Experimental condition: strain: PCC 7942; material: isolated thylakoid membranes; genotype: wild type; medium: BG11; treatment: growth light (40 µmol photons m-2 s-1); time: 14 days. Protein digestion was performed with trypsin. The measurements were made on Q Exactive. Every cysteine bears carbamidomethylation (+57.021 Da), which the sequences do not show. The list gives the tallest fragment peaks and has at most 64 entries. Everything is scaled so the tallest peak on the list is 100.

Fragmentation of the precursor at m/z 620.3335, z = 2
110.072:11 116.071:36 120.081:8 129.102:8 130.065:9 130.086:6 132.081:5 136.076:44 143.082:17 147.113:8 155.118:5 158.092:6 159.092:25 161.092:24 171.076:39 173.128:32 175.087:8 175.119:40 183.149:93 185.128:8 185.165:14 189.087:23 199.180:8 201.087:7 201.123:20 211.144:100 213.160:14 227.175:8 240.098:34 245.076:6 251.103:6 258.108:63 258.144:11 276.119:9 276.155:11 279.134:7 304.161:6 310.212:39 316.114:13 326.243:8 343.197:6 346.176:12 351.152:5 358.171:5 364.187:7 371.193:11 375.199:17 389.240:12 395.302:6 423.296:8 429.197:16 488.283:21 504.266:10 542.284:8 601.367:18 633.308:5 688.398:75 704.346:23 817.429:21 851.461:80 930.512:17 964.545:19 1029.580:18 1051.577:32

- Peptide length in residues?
  It contains 11 residues.

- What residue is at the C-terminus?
  Arginine, i.e. R.

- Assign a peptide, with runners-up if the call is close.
    STSLYSLLAER: 99%

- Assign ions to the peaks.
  {"136.076": "imm. Y", "158.092": "y1-NH3", "161.092": "a2", "171.076": "b2-H2O", "173.128": "int SL-CO", "175.119": "y1", "185.128": "int LA", "189.087": "b2", "199.180": "int LL-CO", "201.087": "int AE", "201.123": "int SL", "227.175": "int LL", "251.103": "int YS", "258.108": "b3-H2O", "276.119": "b3", "304.161": "y2", "346.176": "int SLY-H2O", "358.171": "y3-NH3", "364.187": "int SLY", "371.193": "b4-H2O", "375.199": "y3", "488.283": "y4", "601.367": "y5", "688.398": "y6", "851.461": "y7", "964.545": "y8", "1051.577": "y9"}

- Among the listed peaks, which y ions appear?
  y1, y2, y3, y4, y5, y6, y7, y8 and y9.

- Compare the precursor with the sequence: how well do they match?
  The error is +1.4 ppm, given a calculated m/z of 620.3326.